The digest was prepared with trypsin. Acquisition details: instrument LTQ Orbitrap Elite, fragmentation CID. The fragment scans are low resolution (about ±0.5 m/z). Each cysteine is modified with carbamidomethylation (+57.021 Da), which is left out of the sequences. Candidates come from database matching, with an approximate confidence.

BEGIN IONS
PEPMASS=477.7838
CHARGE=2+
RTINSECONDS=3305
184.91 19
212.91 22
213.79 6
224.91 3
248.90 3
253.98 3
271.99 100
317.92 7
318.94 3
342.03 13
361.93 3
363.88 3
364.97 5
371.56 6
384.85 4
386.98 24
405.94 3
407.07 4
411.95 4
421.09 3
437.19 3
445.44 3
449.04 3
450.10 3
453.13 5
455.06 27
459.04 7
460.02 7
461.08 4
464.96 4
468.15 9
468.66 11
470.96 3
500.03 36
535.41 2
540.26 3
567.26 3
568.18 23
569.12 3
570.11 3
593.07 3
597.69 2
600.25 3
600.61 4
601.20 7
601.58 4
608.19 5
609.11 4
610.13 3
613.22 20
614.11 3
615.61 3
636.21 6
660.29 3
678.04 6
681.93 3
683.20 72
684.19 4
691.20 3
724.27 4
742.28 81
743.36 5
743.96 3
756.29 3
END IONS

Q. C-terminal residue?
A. That is arginine (R).

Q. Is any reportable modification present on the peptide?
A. No, none to report.

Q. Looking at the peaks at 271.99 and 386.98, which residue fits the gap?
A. gap=114.99; residue=aspartate (D); residue mass=115.03

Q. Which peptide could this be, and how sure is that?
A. IVELLDPR (99%)

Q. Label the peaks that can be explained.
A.
m/z 271.99: y2
m/z 742.28: y6
m/z 683.20: b6
m/z 500.03: y4
m/z 455.06: b4
m/z 386.98: y3
m/z 568.18: b5
m/z 212.91: b2
m/z 613.22: y5
m/z 184.91: a2
m/z 342.03: b3
m/z 468.66: prec-H2O++
m/z 743.36: y6 13C
m/z 684.19: b6 13C
m/z 724.27: y6-H2O
m/z 614.11: y5 13C
m/z 437.19: b4-H2O
m/z 569.12: b5 13C
m/z 253.98: y2-H2O

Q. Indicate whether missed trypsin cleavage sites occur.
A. No site was missed.

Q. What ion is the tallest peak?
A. Peak at m/z 271.99, assigned y2: the last 2 residues (PR), charge 1+.